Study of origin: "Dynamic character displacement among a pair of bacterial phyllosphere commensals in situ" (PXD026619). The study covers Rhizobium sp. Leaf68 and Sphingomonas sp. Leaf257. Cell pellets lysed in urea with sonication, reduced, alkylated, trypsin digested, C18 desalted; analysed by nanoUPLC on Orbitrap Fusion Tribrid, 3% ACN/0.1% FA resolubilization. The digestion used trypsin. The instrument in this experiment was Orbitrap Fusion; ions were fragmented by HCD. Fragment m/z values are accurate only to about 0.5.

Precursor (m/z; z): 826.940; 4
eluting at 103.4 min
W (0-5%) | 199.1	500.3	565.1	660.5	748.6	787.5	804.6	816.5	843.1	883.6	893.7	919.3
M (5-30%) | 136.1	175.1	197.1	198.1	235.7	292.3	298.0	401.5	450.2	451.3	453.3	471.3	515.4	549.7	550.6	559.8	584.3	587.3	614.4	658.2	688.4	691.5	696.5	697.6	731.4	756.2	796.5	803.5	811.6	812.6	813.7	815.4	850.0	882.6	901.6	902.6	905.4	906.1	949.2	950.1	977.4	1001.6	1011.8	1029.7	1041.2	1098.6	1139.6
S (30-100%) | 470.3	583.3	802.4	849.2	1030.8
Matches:
  AAAVHPIAAVQSEYSLWERDVEADILPVVR (almost certain, 99%)
PTMs: none | Theoretical neutral mass: 3303.7252 Da | Share of listed intensity explained: 72% | Neutral mass: 3303.731 Da | Order taken from the database: A1-H5, P6-I7, S12-E13, R19-E22, P27-V29
What each peak is:
- y(1)+, 175.1
- y(4)+, 470.3
- y(4)++, 235.7
- y(5)+, 583.3
- y(5)++, 292.3
- y(6)+, 696.5
- y(7)+, 811.6
- y(8)+, 882.6
- y(12)++, 691.5
- y(13)++, 756.2
- y(14)++, 849.2
- y(15)++, 905.4
- y(16)++, 949.2
- y(17)++, 1030.8
- b(5)+, 450.2
- b(7)+, 660.5
- b(8)+, 731.4
- b(9)+, 802.4
- b(10)+, 901.6
- b(11)+, 1029.7
- b(11)++, 515.4
- b(15)++, 748.6
- y(4)-NH3+, 453.3
- a(11)+, 1001.6
- imm(Y), 136.1
- y(4)+ 13C, 471.3
- y(5)+ 13C, 584.3
- y(6)+ 13C, 697.6
- b(9)+ 13C, 803.5
- y(7)+ 13C, 812.6
- y(8)+ 13C, 883.6
- b(10)+ 13C, 902.6